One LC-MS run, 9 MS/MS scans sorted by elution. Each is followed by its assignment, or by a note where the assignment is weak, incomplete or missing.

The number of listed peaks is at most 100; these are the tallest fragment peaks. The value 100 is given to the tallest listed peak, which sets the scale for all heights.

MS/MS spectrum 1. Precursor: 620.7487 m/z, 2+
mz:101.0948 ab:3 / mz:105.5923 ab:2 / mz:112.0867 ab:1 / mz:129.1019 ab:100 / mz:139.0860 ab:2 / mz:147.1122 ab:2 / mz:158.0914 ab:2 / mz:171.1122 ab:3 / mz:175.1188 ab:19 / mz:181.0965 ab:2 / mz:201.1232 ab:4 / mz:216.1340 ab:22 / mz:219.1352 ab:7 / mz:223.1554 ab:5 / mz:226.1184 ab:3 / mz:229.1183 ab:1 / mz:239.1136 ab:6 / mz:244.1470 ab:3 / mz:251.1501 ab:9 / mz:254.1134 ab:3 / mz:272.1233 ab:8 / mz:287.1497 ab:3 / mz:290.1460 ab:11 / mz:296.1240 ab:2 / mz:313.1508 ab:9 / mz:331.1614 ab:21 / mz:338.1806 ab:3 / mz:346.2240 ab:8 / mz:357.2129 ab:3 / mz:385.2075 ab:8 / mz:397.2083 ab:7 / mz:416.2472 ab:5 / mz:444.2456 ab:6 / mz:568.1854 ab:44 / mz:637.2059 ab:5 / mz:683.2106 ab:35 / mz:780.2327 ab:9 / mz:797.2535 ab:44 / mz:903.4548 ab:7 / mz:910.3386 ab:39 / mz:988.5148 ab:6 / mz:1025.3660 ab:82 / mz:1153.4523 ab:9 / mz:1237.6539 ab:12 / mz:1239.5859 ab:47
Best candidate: SKDLNN(deam)C(mmts)EDR (prob. 99%)
Modifications: deamidation on N6 and methylthio (MMTS) blocking on C7
Error: -2.5 ppm
Explained intensity: 58%
Cleavages seen: 8 of 9
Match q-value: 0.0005
Peak assignments:
112.0867 immonium R-NH3
158.0914 y(1)-NH3
175.1188 y(1)
201.1232 int DL-CO
216.1340 b(2)
229.1183 int DL
290.1460 y(2)
313.1508 b(3)-H2O
331.1614 b(3)
357.2129 int KDL
416.2472 a(4)
444.2456 b(4)
568.1854 y(4)
683.2106 y(5)
780.2327 y(6)-NH3
797.2535 y(6)
910.3386 y(7)
1025.3660 y(8)
1153.4523 y(9)

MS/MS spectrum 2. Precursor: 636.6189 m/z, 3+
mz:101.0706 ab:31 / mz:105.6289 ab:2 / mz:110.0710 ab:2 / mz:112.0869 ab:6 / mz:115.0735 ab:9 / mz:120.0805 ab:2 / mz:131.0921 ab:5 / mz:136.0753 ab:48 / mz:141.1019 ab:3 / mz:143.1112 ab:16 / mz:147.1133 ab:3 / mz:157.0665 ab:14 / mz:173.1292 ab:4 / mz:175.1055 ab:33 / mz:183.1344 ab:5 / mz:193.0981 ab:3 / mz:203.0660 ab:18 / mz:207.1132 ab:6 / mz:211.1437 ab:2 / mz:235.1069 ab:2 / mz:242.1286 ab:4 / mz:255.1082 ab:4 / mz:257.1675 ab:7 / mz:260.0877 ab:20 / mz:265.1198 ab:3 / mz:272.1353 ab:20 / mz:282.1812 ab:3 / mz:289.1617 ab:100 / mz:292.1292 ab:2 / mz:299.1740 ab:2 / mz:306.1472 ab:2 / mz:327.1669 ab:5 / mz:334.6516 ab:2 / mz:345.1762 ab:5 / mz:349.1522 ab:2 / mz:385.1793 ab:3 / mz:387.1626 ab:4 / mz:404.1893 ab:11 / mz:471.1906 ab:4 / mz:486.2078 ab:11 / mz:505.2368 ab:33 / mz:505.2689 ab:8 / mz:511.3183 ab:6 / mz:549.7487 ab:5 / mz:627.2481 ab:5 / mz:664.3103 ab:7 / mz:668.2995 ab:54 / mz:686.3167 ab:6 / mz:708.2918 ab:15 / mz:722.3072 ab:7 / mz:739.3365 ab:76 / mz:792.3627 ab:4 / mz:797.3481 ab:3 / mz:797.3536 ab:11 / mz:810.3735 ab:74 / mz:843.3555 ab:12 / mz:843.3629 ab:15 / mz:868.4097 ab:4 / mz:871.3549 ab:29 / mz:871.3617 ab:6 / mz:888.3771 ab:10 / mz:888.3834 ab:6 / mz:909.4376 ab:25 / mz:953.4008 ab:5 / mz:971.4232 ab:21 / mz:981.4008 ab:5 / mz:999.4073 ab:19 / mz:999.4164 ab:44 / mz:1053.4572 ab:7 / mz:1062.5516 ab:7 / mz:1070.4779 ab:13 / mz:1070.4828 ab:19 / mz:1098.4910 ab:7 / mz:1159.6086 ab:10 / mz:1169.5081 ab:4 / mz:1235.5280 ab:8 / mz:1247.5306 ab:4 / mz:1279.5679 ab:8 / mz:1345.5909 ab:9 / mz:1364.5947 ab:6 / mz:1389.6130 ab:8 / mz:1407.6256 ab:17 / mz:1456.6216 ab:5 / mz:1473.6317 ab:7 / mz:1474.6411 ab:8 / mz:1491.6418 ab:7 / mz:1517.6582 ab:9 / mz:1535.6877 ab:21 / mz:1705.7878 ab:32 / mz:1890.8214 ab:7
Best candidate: unassigned

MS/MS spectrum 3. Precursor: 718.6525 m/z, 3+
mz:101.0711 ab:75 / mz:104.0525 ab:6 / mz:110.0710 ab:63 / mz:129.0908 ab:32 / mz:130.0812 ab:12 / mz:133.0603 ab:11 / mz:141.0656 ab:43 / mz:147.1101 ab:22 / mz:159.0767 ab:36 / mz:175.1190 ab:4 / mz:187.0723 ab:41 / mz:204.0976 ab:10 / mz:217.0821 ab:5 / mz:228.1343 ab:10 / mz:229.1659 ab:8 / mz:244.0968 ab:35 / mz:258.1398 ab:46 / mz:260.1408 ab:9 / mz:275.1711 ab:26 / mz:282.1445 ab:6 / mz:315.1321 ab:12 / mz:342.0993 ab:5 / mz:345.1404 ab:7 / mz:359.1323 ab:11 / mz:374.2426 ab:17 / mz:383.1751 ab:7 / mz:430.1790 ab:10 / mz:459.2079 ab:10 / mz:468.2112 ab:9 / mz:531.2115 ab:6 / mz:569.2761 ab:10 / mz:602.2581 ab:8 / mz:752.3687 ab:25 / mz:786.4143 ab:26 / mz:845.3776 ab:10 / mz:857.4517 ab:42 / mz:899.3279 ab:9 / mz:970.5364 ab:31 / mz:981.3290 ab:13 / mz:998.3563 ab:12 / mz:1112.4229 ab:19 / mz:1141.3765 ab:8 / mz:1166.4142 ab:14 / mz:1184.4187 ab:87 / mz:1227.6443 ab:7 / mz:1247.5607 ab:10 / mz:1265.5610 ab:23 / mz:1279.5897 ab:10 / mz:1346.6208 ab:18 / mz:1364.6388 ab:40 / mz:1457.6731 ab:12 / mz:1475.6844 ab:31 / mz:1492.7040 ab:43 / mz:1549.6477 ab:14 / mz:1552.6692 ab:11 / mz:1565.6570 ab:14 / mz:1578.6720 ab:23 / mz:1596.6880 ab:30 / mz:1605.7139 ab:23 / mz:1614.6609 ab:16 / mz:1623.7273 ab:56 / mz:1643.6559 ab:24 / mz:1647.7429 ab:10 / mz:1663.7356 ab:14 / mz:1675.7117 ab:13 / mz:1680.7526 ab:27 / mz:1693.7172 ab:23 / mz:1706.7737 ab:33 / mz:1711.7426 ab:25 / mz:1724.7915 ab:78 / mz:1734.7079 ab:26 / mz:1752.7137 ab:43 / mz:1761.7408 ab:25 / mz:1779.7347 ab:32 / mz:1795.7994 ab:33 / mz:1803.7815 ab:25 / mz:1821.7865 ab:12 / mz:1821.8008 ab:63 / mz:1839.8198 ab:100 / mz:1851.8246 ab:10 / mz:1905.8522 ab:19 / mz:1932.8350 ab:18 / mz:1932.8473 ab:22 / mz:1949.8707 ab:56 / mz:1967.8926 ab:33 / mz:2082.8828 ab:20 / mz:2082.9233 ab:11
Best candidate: ADQDTMQVAADIATSSHVQK with a calcium ion in place of two protons (+37.947 Da) (unlocalised) (prob. 90%)
Peak assignments:
101.0711 immonium Q
104.0525 immonium M
110.0710 immonium H
147.1101 y(1)
159.0767 a(2)
187.0723 b(2)
217.0821 int DT
228.1343 int QV
258.1398 y(2)-NH3
275.1711 y(2)
315.1321 b(3)
345.1404 int QDT
374.2426 y(3)
531.2115 b(5)
786.4143 y(7)
857.4517 y(8)
970.5364 y(9)
1166.4142 b(11)-H2O
1184.4187 b(11)
1247.5607 y(12)-H2O
1265.5610 y(12)
1346.6208 y(13)-H2O
1364.6388 y(13)
1475.6844 y(14)-NH3
1492.7040 y(14)
1605.7139 y(15)-H2O
1623.7273 y(15)
1643.6559 b(16)
1706.7737 y(16)-H2O
1724.7915 y(16)
1821.8008 y(17)-H2O
1839.8198 y(17)
1949.8707 y(18)-H2O
1967.8926 y(18)
2082.9233 y(19)

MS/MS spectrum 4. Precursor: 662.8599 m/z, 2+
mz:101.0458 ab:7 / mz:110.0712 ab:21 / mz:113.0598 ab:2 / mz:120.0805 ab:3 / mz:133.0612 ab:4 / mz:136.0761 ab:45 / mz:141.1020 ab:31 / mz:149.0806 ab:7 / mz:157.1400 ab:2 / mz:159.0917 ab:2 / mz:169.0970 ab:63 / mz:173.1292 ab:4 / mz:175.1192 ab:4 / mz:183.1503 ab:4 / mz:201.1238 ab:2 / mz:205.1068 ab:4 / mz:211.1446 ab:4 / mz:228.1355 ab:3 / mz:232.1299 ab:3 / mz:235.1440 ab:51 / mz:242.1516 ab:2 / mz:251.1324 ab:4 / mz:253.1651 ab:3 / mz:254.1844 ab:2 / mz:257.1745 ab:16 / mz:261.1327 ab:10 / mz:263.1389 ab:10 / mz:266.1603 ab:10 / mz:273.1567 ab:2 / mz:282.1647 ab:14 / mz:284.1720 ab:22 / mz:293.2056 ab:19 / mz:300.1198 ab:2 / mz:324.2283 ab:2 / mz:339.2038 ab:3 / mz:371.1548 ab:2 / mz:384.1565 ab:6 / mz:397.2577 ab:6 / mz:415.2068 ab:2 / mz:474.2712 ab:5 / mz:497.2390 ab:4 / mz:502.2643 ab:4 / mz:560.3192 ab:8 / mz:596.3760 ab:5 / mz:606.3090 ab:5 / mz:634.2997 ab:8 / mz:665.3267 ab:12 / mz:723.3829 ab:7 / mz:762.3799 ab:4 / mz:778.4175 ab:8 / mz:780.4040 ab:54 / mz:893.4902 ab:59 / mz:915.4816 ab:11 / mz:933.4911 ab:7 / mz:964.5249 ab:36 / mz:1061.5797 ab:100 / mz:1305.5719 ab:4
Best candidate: YVPAIGYYIHK selected as M+1 (prob. 99%)
Modifications: none
Explained intensity: 74%
Cleavages seen: 8 of 10
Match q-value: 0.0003
Peak assignments:
110.0712 immonium H
136.0761 immonium Y
141.1020 int PA-CO
169.0970 int PA
235.1440 a(2)
242.1516 int AIG
263.1389 b(2)
266.1603 y(2)-H2O
284.1720 y(2)
339.2038 int PAIG
384.1565 int GYY
397.2577 y(3)
497.2390 int IGYY
502.2643 int PAIGY
560.3192 y(4)
665.3267 int PAIGYY
723.3829 y(5)
780.4040 y(6)
893.4902 y(7)
964.5249 y(8)
1061.5797 y(9)

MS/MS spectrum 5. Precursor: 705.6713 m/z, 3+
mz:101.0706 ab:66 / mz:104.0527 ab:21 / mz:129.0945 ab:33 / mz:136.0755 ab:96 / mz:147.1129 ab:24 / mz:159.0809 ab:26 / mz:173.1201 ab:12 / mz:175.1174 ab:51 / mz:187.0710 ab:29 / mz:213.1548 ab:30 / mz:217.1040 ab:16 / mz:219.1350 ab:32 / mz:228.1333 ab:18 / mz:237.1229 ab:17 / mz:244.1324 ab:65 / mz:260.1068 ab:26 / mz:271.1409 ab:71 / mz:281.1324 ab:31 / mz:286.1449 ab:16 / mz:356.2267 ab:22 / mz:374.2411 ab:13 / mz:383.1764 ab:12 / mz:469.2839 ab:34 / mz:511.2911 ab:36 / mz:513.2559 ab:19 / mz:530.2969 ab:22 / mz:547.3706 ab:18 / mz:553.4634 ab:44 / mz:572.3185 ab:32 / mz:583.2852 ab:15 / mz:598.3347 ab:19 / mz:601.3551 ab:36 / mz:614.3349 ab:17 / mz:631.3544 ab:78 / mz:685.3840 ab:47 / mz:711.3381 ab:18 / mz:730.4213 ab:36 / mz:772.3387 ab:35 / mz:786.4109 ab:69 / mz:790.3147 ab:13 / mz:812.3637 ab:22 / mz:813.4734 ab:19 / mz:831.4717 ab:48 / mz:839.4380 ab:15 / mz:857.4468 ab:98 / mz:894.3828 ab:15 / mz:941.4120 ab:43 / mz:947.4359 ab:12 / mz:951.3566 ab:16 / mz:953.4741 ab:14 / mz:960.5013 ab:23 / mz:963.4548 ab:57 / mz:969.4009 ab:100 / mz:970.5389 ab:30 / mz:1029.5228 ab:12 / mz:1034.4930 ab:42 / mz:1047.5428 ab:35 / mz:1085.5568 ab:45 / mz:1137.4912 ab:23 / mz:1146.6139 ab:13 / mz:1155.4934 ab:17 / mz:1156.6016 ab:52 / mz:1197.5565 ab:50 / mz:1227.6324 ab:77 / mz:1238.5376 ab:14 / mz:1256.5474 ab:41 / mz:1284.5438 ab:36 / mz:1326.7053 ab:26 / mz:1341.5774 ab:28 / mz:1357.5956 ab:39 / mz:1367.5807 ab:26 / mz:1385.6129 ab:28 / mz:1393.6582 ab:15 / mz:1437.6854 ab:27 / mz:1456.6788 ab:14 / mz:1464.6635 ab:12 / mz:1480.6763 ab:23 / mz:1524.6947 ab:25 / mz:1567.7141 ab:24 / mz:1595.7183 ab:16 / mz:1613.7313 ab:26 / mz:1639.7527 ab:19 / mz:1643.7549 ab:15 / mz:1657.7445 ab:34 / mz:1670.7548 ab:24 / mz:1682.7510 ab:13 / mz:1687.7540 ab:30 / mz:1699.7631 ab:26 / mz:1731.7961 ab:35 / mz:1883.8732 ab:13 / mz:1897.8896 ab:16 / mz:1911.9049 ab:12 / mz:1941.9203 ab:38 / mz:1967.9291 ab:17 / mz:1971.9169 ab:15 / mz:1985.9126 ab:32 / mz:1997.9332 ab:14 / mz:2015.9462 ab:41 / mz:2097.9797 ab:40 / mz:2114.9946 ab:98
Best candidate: VGNIYSPAEVSETVTNIQR with a calcium ion in place of two protons (+37.947 Da); the site is not settled (prob. 90%)
Peak assignments:
101.0706 immonium Q
136.0755 immonium Y
175.1174 y(1)
271.1409 b(3)
530.2969 y(4)
614.3349 y(5)-NH3
631.3544 y(5)
730.4213 y(6)
813.4734 y(7)-H2O
831.4717 y(7)
941.4120 a(9)
960.5013 y(8)
969.4009 b(9)
1029.5228 y(9)-H2O
1047.5428 y(9)
1137.4912 b(11)-H2O
1146.6139 y(10)
1155.4934 b(11)
1256.5474 a(12)
1284.5438 b(12)
1357.5956 a(13)
1367.5807 b(13)-H2O
1385.6129 b(13)
1464.6635 y(13)-NH3
1567.7141 b(15)-H2O
1682.7510 b(16)-NH3
1699.7631 b(16)
1731.7961 y(15)
1941.9203 y(17)-NH3
1997.9332 y(18)-H2O
2015.9462 y(18)
2114.9946 prec

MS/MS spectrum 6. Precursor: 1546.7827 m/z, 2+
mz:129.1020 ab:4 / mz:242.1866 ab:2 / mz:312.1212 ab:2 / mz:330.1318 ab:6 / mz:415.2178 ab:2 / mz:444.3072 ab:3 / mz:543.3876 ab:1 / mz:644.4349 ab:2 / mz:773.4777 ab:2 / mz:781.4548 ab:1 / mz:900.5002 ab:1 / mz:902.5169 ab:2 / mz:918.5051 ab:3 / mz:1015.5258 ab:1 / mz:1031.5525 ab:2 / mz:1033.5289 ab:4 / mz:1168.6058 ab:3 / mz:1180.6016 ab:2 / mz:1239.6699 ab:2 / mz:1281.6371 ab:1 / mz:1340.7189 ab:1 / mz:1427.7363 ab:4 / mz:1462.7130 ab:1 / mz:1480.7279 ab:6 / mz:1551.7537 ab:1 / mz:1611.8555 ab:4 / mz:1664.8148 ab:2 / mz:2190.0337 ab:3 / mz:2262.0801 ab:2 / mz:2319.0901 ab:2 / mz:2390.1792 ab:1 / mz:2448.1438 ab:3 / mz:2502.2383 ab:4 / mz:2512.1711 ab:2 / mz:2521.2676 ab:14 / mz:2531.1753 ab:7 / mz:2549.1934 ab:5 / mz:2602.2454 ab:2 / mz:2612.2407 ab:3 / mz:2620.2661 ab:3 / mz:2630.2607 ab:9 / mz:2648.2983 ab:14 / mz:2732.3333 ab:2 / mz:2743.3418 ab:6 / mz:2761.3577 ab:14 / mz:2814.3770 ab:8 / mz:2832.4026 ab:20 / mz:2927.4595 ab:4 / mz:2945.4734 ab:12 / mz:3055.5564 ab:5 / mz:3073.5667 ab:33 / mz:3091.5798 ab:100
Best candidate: EEALKPLHDFANDAISTAHEEETVLALK selected as M+1 (prob. 99%)
Modifications: none
Explained intensity: 82%
Cleavages seen: 21 of 27
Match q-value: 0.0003
Peak assignments:
129.1020 y(1)-H2O
242.1866 y(2)-H2O
312.1212 b(3)-H2O
330.1318 b(3)
543.3876 y(5)
644.4349 y(6)
773.4777 y(7)
781.4548 b(7)
900.5002 b(8)-H2O
902.5169 y(8)
918.5051 b(8)
1015.5258 b(9)-H2O
1031.5525 y(9)
1033.5289 b(9)
1168.6058 y(10)
1180.6016 b(10)
1239.6699 y(11)
1340.7189 y(12)
1427.7363 y(13)
1462.7130 b(13)-H2O
1480.7279 b(13)
1551.7537 b(14)
1611.8555 y(15)
1664.8148 b(15)
2190.0337 b(20)
2319.0901 b(21)
2448.1438 b(22)
2521.2676 y(23)
2531.1753 b(23)-H2O
2549.1934 b(23)
2620.2661 a(24)
2630.2607 b(24)-H2O
2648.2983 b(24)
2743.3418 b(25)-H2O
2761.3577 b(25)
2814.3770 b(26)-H2O
2832.4026 b(26)
2927.4595 b(27)-H2O
2945.4734 b(27)
3091.5798 prec

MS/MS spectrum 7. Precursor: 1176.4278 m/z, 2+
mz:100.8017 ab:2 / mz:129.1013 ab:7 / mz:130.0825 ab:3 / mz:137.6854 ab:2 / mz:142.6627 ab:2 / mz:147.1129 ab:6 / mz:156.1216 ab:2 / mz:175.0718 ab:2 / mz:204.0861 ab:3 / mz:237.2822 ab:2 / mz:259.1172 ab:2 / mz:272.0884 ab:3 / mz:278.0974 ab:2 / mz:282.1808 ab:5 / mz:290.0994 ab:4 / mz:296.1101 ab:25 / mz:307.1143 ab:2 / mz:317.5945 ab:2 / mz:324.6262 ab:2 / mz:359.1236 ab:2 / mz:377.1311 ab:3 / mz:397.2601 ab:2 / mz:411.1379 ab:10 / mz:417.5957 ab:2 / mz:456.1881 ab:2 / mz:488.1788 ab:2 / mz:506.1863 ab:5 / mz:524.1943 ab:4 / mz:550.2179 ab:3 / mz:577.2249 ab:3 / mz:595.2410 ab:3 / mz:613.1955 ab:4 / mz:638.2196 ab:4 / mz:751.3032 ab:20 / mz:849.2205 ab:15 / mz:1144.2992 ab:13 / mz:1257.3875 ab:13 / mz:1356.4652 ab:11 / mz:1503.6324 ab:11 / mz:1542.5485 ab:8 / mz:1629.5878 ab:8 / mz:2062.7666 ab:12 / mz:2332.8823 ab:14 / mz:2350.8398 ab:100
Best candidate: SSDSFAQSWVITGDSC(mmts)SDDC(mmts)K, carrying a sodium ion in place of a proton (+21.982 Da) at an undetermined site (prob. 90%)
Peak assignments:
129.1013 y(1)-H2O
147.1129 y(1)
175.0718 b(2)
272.0884 b(3)-H2O
278.0974 y(2)-H2O
290.0994 b(3)
296.1101 y(2)
359.1236 b(4)-H2O
377.1311 b(4)
411.1379 y(3)
506.1863 b(5)-H2O
524.1943 b(5)
577.2249 b(6)-H2O
595.2410 b(6)
613.1955 y(5)
849.2205 y(7)
1144.2992 y(10)
1257.3875 y(11)
1356.4652 y(12)
1503.6324 b(14)
1542.5485 y(13)
1629.5878 y(14)
2062.7666 y(18)

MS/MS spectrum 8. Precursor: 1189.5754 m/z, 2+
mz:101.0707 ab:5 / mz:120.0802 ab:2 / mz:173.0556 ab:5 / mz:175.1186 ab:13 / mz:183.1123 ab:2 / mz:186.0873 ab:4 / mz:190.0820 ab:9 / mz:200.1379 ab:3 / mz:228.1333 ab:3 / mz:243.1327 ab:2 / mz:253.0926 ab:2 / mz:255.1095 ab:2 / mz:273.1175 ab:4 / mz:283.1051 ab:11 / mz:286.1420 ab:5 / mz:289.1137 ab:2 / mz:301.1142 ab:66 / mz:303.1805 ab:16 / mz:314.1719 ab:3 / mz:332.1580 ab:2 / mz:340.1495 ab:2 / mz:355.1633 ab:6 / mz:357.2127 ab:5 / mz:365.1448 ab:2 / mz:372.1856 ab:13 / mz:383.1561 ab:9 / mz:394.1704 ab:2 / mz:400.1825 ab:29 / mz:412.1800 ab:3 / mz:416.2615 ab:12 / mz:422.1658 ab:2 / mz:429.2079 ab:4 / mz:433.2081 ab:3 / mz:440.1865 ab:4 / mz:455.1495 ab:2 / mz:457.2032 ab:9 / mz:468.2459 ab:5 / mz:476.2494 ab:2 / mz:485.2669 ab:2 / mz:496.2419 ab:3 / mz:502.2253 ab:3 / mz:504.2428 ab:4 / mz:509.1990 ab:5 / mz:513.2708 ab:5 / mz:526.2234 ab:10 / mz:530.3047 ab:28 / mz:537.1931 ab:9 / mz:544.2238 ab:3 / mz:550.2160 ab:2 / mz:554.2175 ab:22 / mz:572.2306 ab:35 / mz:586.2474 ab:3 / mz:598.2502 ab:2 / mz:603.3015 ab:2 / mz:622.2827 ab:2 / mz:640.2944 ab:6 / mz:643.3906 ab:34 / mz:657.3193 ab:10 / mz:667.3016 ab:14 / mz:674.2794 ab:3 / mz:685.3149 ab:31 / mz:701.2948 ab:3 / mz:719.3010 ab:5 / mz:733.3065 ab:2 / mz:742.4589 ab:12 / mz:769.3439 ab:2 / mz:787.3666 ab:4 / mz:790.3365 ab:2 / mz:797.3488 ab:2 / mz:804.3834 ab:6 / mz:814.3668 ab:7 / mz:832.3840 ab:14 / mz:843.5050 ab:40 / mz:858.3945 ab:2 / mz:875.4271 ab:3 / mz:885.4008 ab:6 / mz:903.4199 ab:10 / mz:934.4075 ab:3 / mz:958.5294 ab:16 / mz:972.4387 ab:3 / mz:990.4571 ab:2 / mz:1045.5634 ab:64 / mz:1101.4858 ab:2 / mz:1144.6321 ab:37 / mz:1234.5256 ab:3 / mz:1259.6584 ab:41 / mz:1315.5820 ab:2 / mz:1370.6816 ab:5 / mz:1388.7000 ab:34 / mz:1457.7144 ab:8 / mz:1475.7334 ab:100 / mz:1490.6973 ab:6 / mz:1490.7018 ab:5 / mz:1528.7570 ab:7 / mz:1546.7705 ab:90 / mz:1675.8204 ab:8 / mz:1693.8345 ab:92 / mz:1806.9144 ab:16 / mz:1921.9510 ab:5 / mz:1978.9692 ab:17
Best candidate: N(deam)GQVGDIFASEDVSDTVLNIQR (prob. 99%)
Modifications: deamidation on N1
Error: -1.5 ppm
Explained intensity: 86%
Cleavages seen: 20 of 21
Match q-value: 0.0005
Peak assignments:
101.0707 immonium Q
120.0802 immonium F
173.0556 b(2)
175.1186 y(1)
186.0873 int GQ
200.1379 int QV-CO
228.1333 int QV
273.1175 a(3)
283.1051 b(3)-H2O
286.1420 int GDI
301.1142 b(3)
303.1805 y(2)
372.1856 a(4)
383.1561 b(4)-NH3
400.1825 b(4)
416.2615 y(3)
429.2079 a(5)
433.2081 int GDIF
457.2032 b(5)
530.3047 y(4)
554.2175 b(6)-H2O
572.2306 b(6)
643.3906 y(5)
657.3193 a(7)
667.3016 b(7)-H2O
685.3149 b(7)
742.4589 y(6)
804.3834 a(8)
814.3668 b(8)-H2O
832.3840 b(8)
843.5050 y(7)
875.4271 a(9)
903.4199 b(9)
958.5294 y(8)
972.4387 b(10)-H2O
990.4571 b(10)
1045.5634 y(9)
1101.4858 b(11)-H2O
1144.6321 y(10)
1234.5256 b(12)
1259.6584 y(11)
1315.5820 b(13)-H2O
1370.6816 y(12)-H2O
1388.7000 y(12)
1457.7144 y(13)-H2O
1475.7334 y(13)
1528.7570 y(14)-H2O
1546.7705 y(14)
1675.8204 y(15)-H2O
1693.8345 y(15)
1806.9144 y(16)
1921.9510 y(17)
1978.9692 y(18)

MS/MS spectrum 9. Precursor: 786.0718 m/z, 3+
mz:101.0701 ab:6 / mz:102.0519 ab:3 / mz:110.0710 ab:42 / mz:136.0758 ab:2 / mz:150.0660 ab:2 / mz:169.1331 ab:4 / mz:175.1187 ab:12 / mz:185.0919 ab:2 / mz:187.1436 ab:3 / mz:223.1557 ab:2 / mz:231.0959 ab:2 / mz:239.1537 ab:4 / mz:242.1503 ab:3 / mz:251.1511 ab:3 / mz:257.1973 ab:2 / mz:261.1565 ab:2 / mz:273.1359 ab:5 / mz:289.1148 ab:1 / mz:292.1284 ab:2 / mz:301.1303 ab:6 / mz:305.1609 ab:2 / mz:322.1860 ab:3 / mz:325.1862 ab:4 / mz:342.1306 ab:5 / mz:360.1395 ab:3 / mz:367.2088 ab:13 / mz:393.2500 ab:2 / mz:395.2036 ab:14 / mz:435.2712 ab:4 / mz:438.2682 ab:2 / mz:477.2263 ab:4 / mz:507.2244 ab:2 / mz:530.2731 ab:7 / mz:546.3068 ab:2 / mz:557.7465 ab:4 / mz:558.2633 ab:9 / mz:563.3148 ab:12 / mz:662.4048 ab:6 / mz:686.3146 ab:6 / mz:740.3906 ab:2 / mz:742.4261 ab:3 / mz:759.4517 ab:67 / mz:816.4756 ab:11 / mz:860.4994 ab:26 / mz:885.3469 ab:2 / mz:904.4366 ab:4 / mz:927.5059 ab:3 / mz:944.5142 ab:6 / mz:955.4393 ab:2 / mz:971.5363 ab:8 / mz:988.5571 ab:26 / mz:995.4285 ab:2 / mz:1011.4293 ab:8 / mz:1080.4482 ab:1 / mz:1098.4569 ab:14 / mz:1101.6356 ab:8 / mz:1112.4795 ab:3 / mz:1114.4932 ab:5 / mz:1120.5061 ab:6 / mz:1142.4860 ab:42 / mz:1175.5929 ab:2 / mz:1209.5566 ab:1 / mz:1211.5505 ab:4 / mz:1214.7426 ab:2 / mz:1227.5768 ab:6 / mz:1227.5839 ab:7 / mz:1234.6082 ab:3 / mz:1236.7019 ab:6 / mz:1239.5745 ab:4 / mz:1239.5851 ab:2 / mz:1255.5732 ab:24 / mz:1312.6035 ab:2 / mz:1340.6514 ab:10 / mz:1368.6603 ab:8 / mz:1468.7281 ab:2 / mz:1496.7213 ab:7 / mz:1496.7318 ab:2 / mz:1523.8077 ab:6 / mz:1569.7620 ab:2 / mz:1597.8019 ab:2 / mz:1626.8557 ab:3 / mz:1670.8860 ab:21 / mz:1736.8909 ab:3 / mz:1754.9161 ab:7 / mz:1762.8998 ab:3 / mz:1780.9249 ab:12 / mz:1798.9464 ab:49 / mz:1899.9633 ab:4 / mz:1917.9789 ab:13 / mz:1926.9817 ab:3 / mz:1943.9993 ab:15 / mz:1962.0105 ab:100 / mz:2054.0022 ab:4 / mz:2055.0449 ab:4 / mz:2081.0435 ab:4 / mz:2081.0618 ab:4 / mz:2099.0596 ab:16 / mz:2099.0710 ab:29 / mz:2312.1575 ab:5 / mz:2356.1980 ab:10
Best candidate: GSLHYQFASELLQTPVQLFR + a sodium ion in place of a proton (+21.982 Da) (site open) (prob. 90%)
Peak assignments:
101.0701 immonium Q
110.0710 immonium H
136.0758 immonium Y
175.1187 y(1)
223.1557 int LH-CO
242.1503 int LQ
251.1511 int LH
273.1359 int HY-CO
292.1284 int YQ
301.1303 int HY
305.1609 y(2)-NH3
322.1860 y(2)
325.1862 int PVQ
367.2088 a(4)
395.2036 b(4)
435.2712 y(3)
438.2682 int PVQL
530.2731 a(5)
546.3068 y(4)-NH3
558.2633 b(5)
662.4048 y(5)
742.4261 y(6)-NH3
759.4517 y(6)
860.4994 y(7)
904.4366 b(8)
971.5363 y(8)-NH3
988.5571 y(8)
1101.6356 y(9)
1114.4932 a(10)
1142.4860 b(10)
1227.5768 a(11)
1255.5732 b(11)
1368.6603 b(12)
1468.7281 a(13)
1496.7213 b(13)
1523.8077 y(13)
1670.8860 y(14)
1780.9249 y(15)-H2O
1798.9464 y(15)
1943.9993 y(16)-H2O
1962.0105 y(16)
2081.0618 y(17)-H2O
2099.0710 y(17)
2356.1980 prec

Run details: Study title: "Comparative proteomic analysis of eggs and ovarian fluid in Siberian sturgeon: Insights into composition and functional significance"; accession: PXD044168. The sample analysed here came from Acipenser baerii. Cleavage enzyme: trypsin. For these measurements the instrument was Orbitrap Exploris 480.